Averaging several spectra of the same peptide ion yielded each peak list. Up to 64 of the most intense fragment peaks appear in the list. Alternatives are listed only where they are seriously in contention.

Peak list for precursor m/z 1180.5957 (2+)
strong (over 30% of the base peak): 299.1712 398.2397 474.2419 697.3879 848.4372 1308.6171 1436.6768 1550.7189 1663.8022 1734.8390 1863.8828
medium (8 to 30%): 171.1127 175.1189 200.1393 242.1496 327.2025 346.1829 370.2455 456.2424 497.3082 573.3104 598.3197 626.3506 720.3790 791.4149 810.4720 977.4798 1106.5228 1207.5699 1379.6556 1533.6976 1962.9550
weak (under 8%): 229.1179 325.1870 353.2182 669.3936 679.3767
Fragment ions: 299.17 b3 | 1550.72 y15 | 1436.68 y14 | 398.24 b4 | 1308.62 y12 | 697.39 b7 | 1663.80 y16 | 848.44 y8 | 474.24 y4 | 1863.88 y18 | 1734.84 y17 | 346.18 y3 | 1207.57 y11 | 977.48 y9 | 720.38 y6 | 573.31 y5 | 1106.52 y10 | 171.11 b2 | 1962.96 y19 | 497.31 b5 | 1379.66 y13 | 175.12 y1 | 1533.70 y15-NH3 | 810.47 b8 | 626.35 b6 | 242.15 internal-IQ | 791.41 y7 | 327.20 internal-QVV | 456.24 internal-QVVE | 370.25 a4 | 229.12 internal-VE | 669.39 a7 | 679.38 b7-H2O
Best candidate: GIQVVEAINGATTEEGAFVQGNR
Est. probability: 0.99
Formula: C100H162N30O36
Intensity explained: 96%
Bonds covered: 20 of 22
Protein match: Antigen 43 (flu, P39180)
Location: 658-680
Order not fixed by the main ion series: G1-I2, G21-N22

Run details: Source species: Escherichia coli. The technique used to fragment the peptides was HCD.